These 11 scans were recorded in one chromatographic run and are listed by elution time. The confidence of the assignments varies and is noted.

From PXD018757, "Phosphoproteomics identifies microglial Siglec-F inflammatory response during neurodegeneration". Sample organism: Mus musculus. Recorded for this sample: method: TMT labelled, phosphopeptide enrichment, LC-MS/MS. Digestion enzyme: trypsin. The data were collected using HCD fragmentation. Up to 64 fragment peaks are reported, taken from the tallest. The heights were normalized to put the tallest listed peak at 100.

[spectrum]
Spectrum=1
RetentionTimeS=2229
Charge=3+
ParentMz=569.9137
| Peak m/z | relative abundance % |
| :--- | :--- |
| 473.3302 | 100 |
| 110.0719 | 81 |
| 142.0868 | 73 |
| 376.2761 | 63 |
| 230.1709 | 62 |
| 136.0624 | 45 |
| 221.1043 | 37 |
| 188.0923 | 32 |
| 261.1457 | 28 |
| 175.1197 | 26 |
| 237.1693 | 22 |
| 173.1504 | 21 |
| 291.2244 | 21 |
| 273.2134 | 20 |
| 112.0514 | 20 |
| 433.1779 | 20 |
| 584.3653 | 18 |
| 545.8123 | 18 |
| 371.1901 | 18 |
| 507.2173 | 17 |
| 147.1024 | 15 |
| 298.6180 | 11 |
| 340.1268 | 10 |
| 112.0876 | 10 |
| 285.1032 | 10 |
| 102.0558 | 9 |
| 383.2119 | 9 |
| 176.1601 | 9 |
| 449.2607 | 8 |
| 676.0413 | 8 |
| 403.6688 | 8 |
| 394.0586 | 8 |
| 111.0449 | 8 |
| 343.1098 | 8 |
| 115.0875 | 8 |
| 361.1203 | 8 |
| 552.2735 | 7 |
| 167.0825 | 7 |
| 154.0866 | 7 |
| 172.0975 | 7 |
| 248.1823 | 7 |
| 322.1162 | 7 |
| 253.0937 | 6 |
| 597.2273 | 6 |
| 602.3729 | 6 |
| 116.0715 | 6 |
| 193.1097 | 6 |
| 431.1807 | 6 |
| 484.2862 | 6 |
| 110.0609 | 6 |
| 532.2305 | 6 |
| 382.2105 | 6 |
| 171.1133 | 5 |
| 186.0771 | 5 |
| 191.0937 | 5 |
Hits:
1) [Acetyl]-M[Oxidation]SRPYDS[Phospho]MEPK[TMT6plex], 0.05
2) [Acetyl]-M[Oxidation]SRPY[Phospho]DSMEPK[TMT6plex], 0.05
3) [Acetyl]-MSRPY[Phospho]DSM[Oxidation]EPK[TMT6plex], 0.05
4) [Acetyl]-M[Oxidation]S[Phospho]RPYDSMEPK[TMT6plex], 0.05
Positional isomers that this scan does not fully resolve.
Measured neutral mass: 1706.719 Da
What each peak is under the best match: 473.33 is y2 | 376.28 is y1 | 230.17 is whole tag | 237.17 is y2^2+ | 584.37 is y3-H2O | 112.09 is immonium R-NH3 | 102.06 is immonium E | 602.37 is y3

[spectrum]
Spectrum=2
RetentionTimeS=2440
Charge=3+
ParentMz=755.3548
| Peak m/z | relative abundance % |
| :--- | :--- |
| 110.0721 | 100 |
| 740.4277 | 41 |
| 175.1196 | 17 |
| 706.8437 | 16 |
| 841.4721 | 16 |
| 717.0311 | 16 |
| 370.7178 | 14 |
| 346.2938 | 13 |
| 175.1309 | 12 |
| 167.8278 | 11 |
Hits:
1) [TMT6plex]-RAPADTHSSSAESIEGS[Phospho]PR, 0.15
2) [TMT6plex]-RAPADTHSSSAES[Phospho]IEGSPR, 0.10
3) [TMT6plex]-RAPADTHS[Phospho]SSAESIEGSPR, 0.10
4) [TMT6plex]-RAPADTHSS[Phospho]SAESIEGSPR, 0.10
Positional isomers that this scan does not fully resolve.
Measured neutral mass: 2263.043 Da
What each peak is under the best match: 110.07 is immonium H | 740.43 is b5 | 175.12 is y1 | 841.47 is b6 | 370.72 is b5^2+

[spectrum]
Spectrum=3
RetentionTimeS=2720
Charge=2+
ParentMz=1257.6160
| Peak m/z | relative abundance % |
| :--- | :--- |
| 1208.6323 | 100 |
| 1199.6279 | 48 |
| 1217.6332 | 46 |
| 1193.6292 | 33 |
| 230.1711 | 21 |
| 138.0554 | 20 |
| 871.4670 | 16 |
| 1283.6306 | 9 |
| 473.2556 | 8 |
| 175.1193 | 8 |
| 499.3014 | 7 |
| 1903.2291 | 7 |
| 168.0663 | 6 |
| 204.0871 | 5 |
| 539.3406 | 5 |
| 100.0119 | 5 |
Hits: none found
Measured neutral mass: 2513.217 Da

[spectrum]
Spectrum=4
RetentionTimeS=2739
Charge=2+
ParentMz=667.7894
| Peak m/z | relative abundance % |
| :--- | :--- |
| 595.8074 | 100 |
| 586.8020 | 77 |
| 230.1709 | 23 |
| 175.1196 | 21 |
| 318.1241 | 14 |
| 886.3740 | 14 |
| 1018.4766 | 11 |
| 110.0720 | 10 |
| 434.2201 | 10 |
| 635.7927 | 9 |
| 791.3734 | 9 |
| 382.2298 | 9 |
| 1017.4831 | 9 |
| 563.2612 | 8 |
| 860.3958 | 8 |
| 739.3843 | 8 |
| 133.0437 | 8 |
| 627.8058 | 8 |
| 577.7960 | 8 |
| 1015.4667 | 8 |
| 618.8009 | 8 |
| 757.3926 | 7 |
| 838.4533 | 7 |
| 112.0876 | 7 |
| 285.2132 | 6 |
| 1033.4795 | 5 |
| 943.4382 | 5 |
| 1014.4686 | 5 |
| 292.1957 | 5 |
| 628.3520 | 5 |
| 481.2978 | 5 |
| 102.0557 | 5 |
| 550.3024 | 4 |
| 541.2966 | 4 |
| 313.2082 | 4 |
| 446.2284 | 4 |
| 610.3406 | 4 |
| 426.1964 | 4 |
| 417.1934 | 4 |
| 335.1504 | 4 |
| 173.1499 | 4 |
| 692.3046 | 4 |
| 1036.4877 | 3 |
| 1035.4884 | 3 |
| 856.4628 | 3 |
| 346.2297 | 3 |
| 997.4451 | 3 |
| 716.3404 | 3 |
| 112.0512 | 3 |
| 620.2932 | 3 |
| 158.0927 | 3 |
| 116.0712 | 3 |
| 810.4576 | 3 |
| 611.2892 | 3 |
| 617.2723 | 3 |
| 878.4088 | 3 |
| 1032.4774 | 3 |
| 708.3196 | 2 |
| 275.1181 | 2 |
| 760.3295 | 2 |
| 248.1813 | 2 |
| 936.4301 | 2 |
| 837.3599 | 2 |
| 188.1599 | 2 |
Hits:
1) [TMT6plex]-M[Oxidation]S[Phospho]VEEVC[Carbamidomethyl]R, 0.99
Error: +2.4 ppm
Explained intensity: 29%
Cleavages seen: 6 of 7
Protein's organism: Mus musculus
Measured neutral mass: 1333.564 Da
What each peak is: 230.17 is whole tag | 175.12 is y1 | 318.12 is y2-NH3 | 434.22 is y3 | 635.79 is prec-CH4SO^2+ | 791.37 is y6 | 563.26 is y4 | 860.40 is y7-H3PO4 | 133.04 is immonium C(cam) | 618.80 is prec-H3PO4^2+ | 112.09 is immonium R-NH3 | 102.06 is immonium E | 446.23 is b2-H3PO4 | 417.19 is y3-NH3 | 335.15 is y2 | 692.30 is y5 | 158.09 is y1-NH3 | 708.32 is b4-CH4SO | 936.43 is b6-CH4SO | 837.36 is b5-CH4SO

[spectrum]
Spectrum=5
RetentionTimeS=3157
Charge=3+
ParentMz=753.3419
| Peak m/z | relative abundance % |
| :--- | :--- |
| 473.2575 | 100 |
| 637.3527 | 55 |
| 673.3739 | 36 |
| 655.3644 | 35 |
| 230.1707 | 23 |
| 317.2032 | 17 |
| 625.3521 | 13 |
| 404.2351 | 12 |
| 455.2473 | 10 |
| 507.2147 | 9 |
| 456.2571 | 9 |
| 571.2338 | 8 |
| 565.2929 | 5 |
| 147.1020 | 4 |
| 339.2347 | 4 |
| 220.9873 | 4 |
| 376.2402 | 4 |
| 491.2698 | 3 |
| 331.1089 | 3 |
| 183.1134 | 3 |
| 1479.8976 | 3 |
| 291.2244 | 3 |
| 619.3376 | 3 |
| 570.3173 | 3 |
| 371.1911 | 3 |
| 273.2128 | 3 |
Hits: no confident match
Measured neutral mass: 2257.004 Da

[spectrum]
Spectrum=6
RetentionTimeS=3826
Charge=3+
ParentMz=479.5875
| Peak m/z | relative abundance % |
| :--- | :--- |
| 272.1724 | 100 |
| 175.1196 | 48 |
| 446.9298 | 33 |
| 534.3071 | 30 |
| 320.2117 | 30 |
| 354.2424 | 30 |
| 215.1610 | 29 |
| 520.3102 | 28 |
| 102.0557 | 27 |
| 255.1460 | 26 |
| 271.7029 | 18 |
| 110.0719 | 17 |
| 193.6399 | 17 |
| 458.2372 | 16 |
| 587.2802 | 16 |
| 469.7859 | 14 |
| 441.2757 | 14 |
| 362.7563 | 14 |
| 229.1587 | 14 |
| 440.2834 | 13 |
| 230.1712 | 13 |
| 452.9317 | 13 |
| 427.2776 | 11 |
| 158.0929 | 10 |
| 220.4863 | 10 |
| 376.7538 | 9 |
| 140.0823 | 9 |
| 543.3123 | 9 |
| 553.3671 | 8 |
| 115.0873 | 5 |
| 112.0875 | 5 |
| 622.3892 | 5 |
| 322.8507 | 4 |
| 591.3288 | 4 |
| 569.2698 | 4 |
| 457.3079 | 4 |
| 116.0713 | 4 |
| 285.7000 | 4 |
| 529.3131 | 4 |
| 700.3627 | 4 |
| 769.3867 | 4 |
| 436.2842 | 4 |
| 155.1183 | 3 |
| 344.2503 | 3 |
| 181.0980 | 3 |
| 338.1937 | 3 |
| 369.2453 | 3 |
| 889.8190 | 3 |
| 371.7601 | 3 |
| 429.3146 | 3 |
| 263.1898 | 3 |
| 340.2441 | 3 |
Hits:
1) [TMT6plex]-EALLRS[Phospho]DAPR, 0.30
Measured neutral mass: 1435.741 Da
What each peak is: 272.17 is y2 | 175.12 is y1 | 446.93 is prec-H3PO4^3+ | 534.31 is b8-H3PO4^2+ | 102.06 is immonium E | 255.15 is y2-NH3 | 458.24 is y4 | 441.28 is b6-H3PO4^2+ | 230.17 is whole tag | 158.09 is y1-NH3 | 112.09 is immonium R-NH3

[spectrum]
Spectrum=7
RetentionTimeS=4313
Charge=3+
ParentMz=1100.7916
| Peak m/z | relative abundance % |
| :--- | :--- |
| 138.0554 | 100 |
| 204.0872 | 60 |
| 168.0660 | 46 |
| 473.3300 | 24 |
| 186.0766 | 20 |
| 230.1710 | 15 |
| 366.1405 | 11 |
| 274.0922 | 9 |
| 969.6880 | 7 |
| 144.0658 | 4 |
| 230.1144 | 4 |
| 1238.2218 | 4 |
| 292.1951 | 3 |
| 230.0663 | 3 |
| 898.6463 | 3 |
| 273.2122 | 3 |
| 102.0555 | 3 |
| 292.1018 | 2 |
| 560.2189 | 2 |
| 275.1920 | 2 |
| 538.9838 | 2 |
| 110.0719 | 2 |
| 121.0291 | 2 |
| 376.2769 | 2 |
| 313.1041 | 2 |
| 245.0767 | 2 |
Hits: unidentified
Measured neutral mass: 3299.353 Da

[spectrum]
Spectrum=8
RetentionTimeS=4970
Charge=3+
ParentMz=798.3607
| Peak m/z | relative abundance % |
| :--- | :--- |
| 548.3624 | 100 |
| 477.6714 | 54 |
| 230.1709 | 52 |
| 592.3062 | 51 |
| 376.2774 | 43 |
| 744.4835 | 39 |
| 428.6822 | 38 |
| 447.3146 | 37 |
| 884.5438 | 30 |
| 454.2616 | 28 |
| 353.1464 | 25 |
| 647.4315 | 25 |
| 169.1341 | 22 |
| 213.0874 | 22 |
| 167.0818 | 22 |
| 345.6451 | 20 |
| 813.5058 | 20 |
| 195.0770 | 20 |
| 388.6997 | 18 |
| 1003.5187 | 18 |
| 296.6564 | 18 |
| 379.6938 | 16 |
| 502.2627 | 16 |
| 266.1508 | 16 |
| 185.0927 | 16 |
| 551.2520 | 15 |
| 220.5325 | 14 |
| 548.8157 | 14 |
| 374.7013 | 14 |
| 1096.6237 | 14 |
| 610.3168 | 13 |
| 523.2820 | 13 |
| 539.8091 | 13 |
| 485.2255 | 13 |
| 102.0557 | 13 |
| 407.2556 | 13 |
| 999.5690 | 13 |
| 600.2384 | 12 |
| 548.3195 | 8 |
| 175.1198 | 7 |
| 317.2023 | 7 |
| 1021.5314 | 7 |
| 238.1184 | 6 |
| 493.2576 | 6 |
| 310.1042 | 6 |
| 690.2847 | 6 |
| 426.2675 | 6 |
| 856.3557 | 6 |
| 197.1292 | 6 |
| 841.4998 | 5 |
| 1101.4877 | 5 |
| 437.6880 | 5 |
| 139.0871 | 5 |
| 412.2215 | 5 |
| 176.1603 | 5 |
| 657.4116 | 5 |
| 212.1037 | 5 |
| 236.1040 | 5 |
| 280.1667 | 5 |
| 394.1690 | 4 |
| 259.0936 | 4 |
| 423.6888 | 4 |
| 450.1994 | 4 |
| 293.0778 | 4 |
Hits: none found
Measured neutral mass: 2392.060 Da

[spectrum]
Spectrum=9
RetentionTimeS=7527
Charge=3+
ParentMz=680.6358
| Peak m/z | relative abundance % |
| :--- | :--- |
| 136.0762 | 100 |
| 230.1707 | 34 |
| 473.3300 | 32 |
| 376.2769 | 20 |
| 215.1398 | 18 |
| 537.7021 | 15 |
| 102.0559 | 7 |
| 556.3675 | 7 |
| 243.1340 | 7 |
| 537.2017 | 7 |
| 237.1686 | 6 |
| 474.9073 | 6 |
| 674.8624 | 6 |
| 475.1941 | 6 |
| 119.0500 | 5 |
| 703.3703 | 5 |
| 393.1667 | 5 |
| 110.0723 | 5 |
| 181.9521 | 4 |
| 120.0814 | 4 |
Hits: no confident match
Measured neutral mass: 2038.886 Da

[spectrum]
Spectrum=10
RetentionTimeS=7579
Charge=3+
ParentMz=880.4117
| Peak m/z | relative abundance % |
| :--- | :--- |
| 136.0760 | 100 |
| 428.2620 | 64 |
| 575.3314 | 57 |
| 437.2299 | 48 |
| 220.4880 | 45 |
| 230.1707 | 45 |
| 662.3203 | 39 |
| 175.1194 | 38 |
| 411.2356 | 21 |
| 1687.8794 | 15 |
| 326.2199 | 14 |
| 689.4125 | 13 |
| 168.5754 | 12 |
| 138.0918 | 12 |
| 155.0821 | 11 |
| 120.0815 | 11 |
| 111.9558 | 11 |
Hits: not identified
Measured neutral mass: 2638.213 Da

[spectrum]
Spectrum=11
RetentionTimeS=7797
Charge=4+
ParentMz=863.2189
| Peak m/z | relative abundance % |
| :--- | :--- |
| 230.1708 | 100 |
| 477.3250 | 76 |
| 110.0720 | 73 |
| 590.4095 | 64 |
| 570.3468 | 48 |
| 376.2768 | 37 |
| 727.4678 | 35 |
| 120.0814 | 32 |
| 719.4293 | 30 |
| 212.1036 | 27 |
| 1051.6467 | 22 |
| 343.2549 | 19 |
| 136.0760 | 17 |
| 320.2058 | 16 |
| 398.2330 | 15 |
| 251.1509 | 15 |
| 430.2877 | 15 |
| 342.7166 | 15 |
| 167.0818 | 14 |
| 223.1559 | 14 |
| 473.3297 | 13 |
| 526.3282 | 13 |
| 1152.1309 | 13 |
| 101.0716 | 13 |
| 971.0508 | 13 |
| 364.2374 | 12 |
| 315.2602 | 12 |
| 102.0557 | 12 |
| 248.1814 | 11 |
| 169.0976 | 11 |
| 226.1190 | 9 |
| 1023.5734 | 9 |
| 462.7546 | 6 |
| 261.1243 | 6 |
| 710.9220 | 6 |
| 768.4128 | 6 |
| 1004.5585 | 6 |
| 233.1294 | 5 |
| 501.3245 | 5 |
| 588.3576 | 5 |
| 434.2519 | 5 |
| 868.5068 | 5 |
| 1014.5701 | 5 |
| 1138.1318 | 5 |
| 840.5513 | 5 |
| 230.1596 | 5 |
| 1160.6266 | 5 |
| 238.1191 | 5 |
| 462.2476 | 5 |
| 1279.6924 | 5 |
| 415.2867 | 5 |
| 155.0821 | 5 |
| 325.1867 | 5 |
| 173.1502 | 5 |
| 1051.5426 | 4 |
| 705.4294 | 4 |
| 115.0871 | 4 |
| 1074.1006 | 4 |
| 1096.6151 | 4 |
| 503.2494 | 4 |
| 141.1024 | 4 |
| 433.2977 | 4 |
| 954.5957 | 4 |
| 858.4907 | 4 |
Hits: no peptide assigned
Measured neutral mass: 3448.846 Da